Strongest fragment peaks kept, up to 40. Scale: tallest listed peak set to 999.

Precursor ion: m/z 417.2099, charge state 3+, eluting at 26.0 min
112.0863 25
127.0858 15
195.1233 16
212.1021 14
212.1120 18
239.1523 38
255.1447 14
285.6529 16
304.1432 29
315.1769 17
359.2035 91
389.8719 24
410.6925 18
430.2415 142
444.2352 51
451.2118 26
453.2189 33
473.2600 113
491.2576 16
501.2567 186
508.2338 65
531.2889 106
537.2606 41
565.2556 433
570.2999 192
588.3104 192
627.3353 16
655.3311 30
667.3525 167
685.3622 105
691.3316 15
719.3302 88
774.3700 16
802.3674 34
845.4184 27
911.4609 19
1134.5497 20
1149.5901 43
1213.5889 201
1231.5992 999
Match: RM(ox)FGGPGTASRP [99%]
Modified residues: oxidation on M2
Molecular formula: C52H84N18O16S
Bond coverage: 9 of 11
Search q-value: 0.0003
Protein's organism: Homo sapiens
Neutral mass: 1248.608 Da
Fragment assignments: Imm-R-NH3 (112.0863); internal GGP (212.1021); y2-NH3 (255.1447); y6-H2O²⁺ (285.6529); b2 (304.1432); internal ASR (315.1769); y3 (359.2035); b8²⁺ (410.6925); y4 (430.2415); b4-CH4SO (444.2352); b3 (451.2118); b5-CH4SO (501.2567); b4 (508.2338); y5 (531.2889); a5 (537.2606); b5 (565.2556); y6-H2O (570.2999); y6 (588.3104); b7-CH4SO (655.3311); y7-H2O (667.3525); y7 (685.3622); a7 (691.3316); b7 (719.3302); b8-H2O (802.3674); b11 (1134.5497)

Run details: Organism of origin: Homo sapiens. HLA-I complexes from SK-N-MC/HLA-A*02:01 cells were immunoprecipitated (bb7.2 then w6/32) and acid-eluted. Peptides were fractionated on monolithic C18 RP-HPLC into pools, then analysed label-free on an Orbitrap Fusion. Recorded for this sample: run type: fraction series; strain: SK-N-MC expressing HLA-A*02:01; material: cells; health: Ewing sarcoma; treatment: untreated; extract: HLA class I peptides (bb7.2 immunoprecipitation); fraction: 5. Enzyme: none (no digestion step). The peptides were measured on Orbitrap Fusion.